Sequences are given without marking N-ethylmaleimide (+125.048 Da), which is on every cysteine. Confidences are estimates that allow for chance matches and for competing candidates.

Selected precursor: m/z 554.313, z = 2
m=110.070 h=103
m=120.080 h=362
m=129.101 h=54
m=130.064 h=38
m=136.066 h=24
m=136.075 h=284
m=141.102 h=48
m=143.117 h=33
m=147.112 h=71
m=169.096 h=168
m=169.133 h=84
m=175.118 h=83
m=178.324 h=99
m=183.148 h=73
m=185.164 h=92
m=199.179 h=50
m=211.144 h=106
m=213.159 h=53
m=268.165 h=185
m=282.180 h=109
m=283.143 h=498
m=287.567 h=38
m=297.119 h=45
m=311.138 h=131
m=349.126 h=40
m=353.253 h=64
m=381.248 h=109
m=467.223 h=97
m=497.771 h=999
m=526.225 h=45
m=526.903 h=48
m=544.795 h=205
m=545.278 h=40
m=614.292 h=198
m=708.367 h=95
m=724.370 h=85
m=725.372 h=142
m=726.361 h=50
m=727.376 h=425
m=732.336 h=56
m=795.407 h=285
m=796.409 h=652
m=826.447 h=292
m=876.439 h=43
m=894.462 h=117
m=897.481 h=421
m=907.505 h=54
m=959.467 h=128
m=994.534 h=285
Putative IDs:
- IPAVLFYER 99%
Chemical formula: C54H82N12O13 | Calculated mass: 1106.6124 Da | Explained intensity: 65% | Measured neutral mass: 1106.611 Da
What each peak is:
| m/z | ion |
|---|---|
| 497.77 | y8++ |
| 283.14 | FY-CO internal |
| 727.38 | y5+ |
| 897.48 | y7+ |
| 120.08 | F immonium |
| 826.45 | y6+ |
| 994.53 | y8+ |
| 136.08 | Y immonium |
| 614.29 | y4+ |
| 268.17 | PAV internal |
| 169.10 | PA internal |
| 311.14 | FY internal |
| 282.18 | b3+ |
| 381.25 | b4+ |
| 211.14 | b2+ |
| 467.22 | y3+ |
| 185.16 | VL-CO internal |
| 175.12 | y1+ |
| 183.15 | a2+ |
| 353.25 | a4+ |
| 213.16 | VL internal |
| 141.10 | PA-CO internal |

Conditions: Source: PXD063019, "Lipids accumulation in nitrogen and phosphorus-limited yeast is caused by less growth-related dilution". The study's record names Yarrowia lipolytica and Rhodotorula toruloides. For digestion, trypsin was used. MS2 fragmentation method: HCD.